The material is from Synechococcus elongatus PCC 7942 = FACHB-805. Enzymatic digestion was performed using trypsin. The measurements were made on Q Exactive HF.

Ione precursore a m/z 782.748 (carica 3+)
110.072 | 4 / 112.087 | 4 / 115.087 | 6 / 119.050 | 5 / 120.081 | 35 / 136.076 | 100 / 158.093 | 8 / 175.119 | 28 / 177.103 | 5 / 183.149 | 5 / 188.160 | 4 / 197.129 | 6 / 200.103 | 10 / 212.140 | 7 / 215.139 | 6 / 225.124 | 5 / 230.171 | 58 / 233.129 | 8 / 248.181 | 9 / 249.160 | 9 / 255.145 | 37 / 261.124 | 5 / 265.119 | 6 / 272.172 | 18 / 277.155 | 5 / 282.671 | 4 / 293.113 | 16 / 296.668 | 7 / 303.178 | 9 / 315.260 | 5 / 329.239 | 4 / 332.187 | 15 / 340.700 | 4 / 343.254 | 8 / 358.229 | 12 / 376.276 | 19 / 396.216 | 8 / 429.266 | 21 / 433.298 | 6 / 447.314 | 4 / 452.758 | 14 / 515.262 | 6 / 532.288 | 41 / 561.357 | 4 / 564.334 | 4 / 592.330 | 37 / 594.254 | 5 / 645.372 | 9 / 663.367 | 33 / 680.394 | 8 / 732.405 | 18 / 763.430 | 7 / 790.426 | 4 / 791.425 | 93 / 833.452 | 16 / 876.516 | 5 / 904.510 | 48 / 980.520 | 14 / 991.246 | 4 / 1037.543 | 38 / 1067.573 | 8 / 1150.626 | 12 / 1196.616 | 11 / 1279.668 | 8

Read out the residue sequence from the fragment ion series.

Precursor at m/z 782.748 and 3+, hence neutral mass 2345.222 Da.

From the C-terminus, the y series, with water plus one proton (19.018) as its origin:
y1 175.119: +156.101 = R
y2 272.172: +97.053 = P
y4 532.288: +260.116 = possibly L/I + M(+15.99), or P + Y (order not shown)
y5 645.372: +113.084 = L/I
y6 732.405: +87.033 = S
y7 833.452: +101.047 = T
y8 980.520: +147.068 = F
y9 1037.543: +57.023 = G
y10 1150.626: +113.083 = L/I
y11 1279.668: +129.042 = E
What remains between the final y ion and the whole peptide (MH+)? 1066.56 = unidentified residues

For the b series, read from the N-terminus and start from a proton (1.007):
b1 358.229: +357.222 = Q with the terminal +229.16
b2 429.266: +71.037 = A
b3 592.330: +163.064 = Y
b4 663.367: +71.037 = A
b5 791.425: +128.058 = Q
b6 904.510: +113.085 = L/I
b7 1067.573: +163.063 = Y
b8 1196.616: +129.043 = E

So far the sequence reads (+229.16)-QAYAQLYELGFTSL[260.116 Da]PR, with masses in place of the unread parts. I and L are not distinguished.

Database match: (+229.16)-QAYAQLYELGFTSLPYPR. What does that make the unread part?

- PY: calculated 260.116, observed 260.116
The peptide's calculated mass is 2345.226 Da.

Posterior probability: 0.99
Labelled peaks:
immonium R-NH3	112.09
immonium F	120.08
immonium Y	136.08
y1-NH3	158.09
y1	175.12
internal AQ	200.10
intact tag	230.17
internal PY-CO	233.13
internal LY-CO	249.16
y2-NH3	255.15
internal PY	261.12
internal YE-CO	265.12
y2	272.17
internal LY	277.16
internal YE	293.11
b1	358.23
b2	429.27
y4-NH3	515.26
y4	532.29
a3	564.33
b3	592.33
y5	645.37
b4	663.37
y6	732.41
a5	763.43
b5	791.43
y7	833.45
a6	876.52
b6	904.51
y8	980.52
y9	1037.54
b7	1067.57
y10	1150.63
b8	1196.62
y11	1279.67